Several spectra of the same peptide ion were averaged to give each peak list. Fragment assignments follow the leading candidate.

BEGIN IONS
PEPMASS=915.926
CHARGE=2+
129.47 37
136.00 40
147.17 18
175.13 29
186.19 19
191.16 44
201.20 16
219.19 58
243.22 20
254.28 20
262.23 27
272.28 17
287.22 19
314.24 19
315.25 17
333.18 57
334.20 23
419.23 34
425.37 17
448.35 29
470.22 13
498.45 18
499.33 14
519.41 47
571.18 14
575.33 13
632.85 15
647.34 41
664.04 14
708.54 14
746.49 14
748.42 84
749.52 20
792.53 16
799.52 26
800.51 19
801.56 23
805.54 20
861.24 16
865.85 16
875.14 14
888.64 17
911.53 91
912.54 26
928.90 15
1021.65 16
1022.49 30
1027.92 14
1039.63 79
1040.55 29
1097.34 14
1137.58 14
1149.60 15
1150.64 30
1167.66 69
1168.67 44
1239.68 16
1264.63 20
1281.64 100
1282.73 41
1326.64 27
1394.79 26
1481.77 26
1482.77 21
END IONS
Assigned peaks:
ion	m/z
y1 +R	175.13
y2 +S	262.23
y3 +A	333.18
y4 +D	448.35
y5 +A	519.41
y6 +Q	647.34
y7 +T	748.42
y8 +Y	911.53
y9 +Q	1039.63
y10 +Q	1167.66
y11 +N	1281.64
y12 +L	1394.79
y13 +S	1481.77
b2 +AF	219.19
b7	792.53
y9-NH3	1022.49
y10-H2O	1149.60
y11-NH3	1264.63
b2-H2O	201.20
b4-H2O	419.23
a2	191.16
imm. Y	136.00
y7 M+1	749.52
y8 M+1	912.54
y9 M+1	1040.55
y10 M+1	1168.67
y11 M+1	1282.73
y13 M+1	1482.77
What it could be:
1. AFMSLNQQYTQADASR [99%]
Elemental formula: C77H119N23O27S
Calculated mass: 1829.8366 Da
Backbone bonds with an ion: 14 of 15

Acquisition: Organism(s): Zea mays. Fragmentation = HCD. Expect fragment mass errors of up to 0.5 m/z.